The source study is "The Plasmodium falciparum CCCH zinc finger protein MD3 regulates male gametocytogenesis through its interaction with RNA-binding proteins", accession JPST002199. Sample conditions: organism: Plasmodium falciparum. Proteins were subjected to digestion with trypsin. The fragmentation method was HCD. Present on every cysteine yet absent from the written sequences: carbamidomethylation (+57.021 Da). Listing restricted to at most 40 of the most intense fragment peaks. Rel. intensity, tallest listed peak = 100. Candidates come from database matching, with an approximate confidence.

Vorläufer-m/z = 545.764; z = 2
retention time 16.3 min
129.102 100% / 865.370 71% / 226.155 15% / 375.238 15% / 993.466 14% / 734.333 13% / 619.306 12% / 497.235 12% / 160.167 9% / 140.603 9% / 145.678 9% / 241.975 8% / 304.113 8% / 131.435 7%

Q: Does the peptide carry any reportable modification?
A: No.

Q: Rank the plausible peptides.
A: PKMDEDISR
Confidence: high

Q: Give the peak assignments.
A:
- y7, 865.370
- b2, 226.155
- y3, 375.238
- y8, 993.466
- y6, 734.333
- y5, 619.306
- y8 2+, 497.235

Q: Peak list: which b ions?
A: b2.

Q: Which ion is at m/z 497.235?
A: Ion y8 2+ is the peak at m/z 497.235: the last 8 residues (KMDEDISR), charge 2+.